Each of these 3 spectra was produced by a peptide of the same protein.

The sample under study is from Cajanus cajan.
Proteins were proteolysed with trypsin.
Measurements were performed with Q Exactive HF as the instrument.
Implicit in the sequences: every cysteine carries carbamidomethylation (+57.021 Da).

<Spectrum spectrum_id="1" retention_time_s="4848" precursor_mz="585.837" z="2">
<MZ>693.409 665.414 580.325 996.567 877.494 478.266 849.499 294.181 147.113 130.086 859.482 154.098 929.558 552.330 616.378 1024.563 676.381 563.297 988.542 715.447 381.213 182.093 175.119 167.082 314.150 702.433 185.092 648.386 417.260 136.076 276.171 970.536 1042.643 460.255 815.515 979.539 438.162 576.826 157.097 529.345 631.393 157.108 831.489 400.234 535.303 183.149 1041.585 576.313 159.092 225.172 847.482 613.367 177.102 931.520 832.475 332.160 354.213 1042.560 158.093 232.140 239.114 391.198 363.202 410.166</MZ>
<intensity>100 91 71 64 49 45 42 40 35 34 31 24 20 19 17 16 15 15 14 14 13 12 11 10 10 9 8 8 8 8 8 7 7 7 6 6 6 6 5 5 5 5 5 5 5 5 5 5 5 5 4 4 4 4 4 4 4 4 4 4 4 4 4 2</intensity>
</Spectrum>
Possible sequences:
#1 RLFYIPSFK (99%)
Peak assignments:
* 693.409 = b5
* 665.414 = a5
* 580.325 = b4
* 996.567 = a8
* 877.494 = b7
* 478.266 = y4
* 849.499 = a7
* 294.181 = y2
* 147.113 = y1
* 130.086 = y1-NH3
* 859.482 = b7-H2O
* 552.330 = a4
* 1024.563 = b8
* 676.381 = b5-NH3
* 563.297 = b4-NH3
* 381.213 = y3
* 167.082 = int PS-H2O
* 314.150 = int PSF-H2O
* 185.092 = int PS
* 417.260 = b3
* 136.076 = imm Y
* 276.171 = y2-H2O
* 460.255 = y4-H2O
* 157.097 = int PS-CO
* 400.234 = b3-NH3
* 332.160 = int PSF
* 363.202 = y3-H2O

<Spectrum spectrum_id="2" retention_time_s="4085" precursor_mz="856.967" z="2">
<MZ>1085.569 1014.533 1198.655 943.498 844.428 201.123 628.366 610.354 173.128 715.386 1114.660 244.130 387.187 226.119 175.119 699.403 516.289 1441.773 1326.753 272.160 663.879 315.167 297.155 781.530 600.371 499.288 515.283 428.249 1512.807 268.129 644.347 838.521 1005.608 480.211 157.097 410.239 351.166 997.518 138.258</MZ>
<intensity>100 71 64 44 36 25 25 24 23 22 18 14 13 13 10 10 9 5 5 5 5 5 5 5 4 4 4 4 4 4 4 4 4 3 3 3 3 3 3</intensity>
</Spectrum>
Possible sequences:
#1 SLADKLAAVEAQGNAVR (99%)
Peak assignments:
* 1085.569 = y11
* 1014.533 = y10
* 1198.655 = y12
* 943.498 = y9
* 844.428 = y8
* 201.123 = b2
* 628.366 = b6
* 610.354 = b6-H2O
* 173.128 = a2
* 715.386 = y7
* 244.130 = int DK
* 387.187 = b4
* 175.119 = y1
* 699.403 = b7
* 516.289 = y5
* 1441.773 = y14
* 1326.753 = y13
* 272.160 = b3
* 663.879 = y13++
* 315.167 = int ADK
* 600.371 = a6
* 515.283 = b5
* 428.249 = int LADK
* 1512.807 = y15
* 644.347 = y6

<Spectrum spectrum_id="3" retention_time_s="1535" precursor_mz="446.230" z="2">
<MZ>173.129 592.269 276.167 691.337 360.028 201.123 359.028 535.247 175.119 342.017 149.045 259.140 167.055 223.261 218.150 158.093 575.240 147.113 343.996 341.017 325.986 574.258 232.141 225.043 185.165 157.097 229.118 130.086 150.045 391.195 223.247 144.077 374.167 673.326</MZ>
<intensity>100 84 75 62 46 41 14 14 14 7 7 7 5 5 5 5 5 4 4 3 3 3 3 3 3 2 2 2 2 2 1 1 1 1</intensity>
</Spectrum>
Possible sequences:
#1 SLVGGSDTR (99%)
Peak assignments:
* 173.129 = a2
* 592.269 = y6
* 276.167 = y2
* 691.337 = y7
* 201.123 = b2
* 535.247 = y5
* 175.119 = y1
* 259.140 = y2-NH3
* 158.093 = y1-NH3
* 575.240 = y6-NH3
* 574.258 = y6-H2O
* 157.097 = int VG
* 391.195 = y3
* 374.167 = y3-NH3
* 673.326 = y7-H2O

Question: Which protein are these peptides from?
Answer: glycine--tRNA ligase (KK1_019705, A0A151TDH7).

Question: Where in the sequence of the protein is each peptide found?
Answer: SLADKLAAVEAQGNAVR (46-62), SLVGGSDTR (94-102), RLFYIPSFK (116-124).

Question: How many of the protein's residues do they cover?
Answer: Of the 718 residues in the protein, the peptides cover 35, or 5%.